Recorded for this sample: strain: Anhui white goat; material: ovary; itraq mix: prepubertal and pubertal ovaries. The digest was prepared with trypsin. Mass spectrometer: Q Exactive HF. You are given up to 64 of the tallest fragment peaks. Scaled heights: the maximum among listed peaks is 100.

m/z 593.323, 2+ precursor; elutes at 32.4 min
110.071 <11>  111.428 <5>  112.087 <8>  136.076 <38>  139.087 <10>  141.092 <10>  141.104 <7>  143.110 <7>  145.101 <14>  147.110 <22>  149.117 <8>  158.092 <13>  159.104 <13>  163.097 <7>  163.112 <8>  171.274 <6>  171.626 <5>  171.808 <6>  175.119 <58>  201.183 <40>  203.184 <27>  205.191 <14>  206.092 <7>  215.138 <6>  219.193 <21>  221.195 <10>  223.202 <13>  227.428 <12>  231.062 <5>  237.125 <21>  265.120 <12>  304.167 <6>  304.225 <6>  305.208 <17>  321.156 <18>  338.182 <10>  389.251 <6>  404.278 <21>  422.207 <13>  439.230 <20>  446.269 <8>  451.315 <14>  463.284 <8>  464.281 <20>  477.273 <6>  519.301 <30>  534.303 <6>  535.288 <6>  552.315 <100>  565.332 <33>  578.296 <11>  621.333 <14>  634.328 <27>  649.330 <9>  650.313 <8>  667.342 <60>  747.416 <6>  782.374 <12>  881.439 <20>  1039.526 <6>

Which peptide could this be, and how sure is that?
[+304.2054]-VDN[+0.9840]LTYR, firm

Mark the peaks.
{"112.087": "immonium R-NH3", "136.076": "immonium Y", "158.092": "y1-NH3", "175.119": "y1", "215.138": "int(LT)", "231.062": "int(DN[+0.9840])", "237.125": "int(TY-CO)", "265.120": "int(TY)", "321.156": "y2-NH3", "338.182": "y2", "404.278": "b1", "422.207": "y3-NH3", "439.230": "y3", "519.301": "b2", "534.303": "y4-H2O", "535.288": "y4-NH3", "552.315": "y4", "634.328": "b3", "649.330": "y5-H2O", "650.313": "y5-NH3", "667.342": "y5", "747.416": "b4", "782.374": "y6"}

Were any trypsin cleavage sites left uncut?
Count: 0.

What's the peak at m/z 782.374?
That's y6 at m/z 782.374, in other words the last 6 residues (DNLTYR), charge 1+.